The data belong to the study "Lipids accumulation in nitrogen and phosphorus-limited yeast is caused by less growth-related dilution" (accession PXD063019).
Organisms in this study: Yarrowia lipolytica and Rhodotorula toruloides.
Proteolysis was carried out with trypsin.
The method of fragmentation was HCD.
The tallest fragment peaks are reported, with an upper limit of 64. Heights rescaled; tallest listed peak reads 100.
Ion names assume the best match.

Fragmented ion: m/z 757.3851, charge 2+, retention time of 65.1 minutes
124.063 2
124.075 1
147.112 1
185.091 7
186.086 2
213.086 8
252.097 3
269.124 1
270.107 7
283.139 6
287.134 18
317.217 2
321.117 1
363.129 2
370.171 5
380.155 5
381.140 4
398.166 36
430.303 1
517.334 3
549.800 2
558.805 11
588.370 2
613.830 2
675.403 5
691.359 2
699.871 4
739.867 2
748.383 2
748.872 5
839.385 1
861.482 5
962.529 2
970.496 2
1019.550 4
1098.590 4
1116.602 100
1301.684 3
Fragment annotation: y1 at 147.112 | a2 at 185.091 | internal-GQ at 186.086 | b2 at 213.086 | b3-H2O at 252.097 | b3 at 270.107 | internal-PGQ at 283.139 | y3 at 317.217 | a4 at 370.171 | b4-H2O at 380.155 | b4-NH3 at 381.140 | b4 at 398.166 | y4 at 430.303 | y5 at 517.334 | y11-H2O^2+ at 549.800 | y11^2+ at 558.805 | y6 at 588.370 | y12-H2O^2+ at 613.830 | y7 at 675.403 | y14-NH3^2+ at 691.359 | y14^2+ at 699.871 | parent-H2O^2+ at 748.383 | parent-NH3^2+ at 748.872 | y8 at 861.482 | y9 at 962.529 | y10 at 1019.550 | y11-H2O at 1098.590 | y11 at 1116.602 | y13 at 1301.684
Proposed sequence: DPGQPGTWSASLGLK [99%]
Modified residues: none
Molecular formula: C67H104N18O22
Mass error: -1.1 ppm
Residues the ladder does not order: G13-L14